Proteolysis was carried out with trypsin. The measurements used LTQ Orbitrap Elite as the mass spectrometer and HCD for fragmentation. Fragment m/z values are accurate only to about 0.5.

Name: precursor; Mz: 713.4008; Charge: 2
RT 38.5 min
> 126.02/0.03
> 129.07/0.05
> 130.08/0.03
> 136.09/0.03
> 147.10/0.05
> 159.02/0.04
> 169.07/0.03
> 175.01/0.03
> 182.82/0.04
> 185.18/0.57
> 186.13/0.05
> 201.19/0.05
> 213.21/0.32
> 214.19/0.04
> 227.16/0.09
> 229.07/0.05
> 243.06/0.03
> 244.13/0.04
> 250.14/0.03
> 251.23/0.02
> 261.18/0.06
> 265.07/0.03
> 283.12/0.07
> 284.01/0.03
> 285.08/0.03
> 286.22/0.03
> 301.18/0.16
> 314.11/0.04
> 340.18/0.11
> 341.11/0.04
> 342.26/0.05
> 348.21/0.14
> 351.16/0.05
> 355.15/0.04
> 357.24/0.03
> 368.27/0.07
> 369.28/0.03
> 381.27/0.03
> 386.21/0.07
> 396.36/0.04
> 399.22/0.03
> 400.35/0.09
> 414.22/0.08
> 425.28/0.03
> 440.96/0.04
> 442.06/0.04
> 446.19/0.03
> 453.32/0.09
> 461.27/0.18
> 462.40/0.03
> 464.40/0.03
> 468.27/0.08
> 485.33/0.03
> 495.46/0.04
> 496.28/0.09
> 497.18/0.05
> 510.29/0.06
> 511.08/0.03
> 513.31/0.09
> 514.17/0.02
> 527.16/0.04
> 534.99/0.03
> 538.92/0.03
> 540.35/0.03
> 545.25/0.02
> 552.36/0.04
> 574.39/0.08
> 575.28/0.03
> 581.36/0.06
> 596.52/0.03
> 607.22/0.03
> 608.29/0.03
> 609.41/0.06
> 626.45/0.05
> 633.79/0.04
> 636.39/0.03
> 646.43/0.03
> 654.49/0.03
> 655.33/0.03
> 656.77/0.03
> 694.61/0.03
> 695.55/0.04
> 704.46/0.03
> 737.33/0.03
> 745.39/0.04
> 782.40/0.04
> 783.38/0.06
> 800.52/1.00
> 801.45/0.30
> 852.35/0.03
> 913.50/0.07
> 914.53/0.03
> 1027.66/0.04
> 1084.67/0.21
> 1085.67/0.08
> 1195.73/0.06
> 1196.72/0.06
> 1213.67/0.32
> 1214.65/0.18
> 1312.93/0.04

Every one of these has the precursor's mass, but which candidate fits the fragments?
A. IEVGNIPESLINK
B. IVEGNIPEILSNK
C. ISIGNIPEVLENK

Best fit: B
Matched b and y ions by option: 17 for A, 20 for B and 8 for C.

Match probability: 99%
Ion assignments:
m/z 800.52: y7
m/z 185.18: a2
m/z 213.21: b2
m/z 1213.67: y11
m/z 801.45: y7 13C
m/z 1084.67: y10
m/z 1214.65: y11 13C
m/z 461.27: y4
m/z 348.21: y3
m/z 496.28: b5-NH3
m/z 513.31: b5
m/z 1085.67: y10 13C
m/z 574.39: y5
m/z 913.50: y8
m/z 261.18: y2
m/z 1196.72: y11-NH3
m/z 609.41: b6-NH3
m/z 1195.73: y11-H2O
m/z 626.45: b6
m/z 147.10: y1
m/z 342.26: b3
m/z 1027.66: y9
m/z 244.13: y2-NH3
m/z 782.40: y7-H2O
m/z 485.33: a5
m/z 575.28: y5 13C
m/z 608.29: b6-H2O
m/z 381.27: b4-H2O
m/z 914.53: y8 13C
m/z 399.22: b4
m/z 462.40: y4 13C
m/z 514.17: b5 13C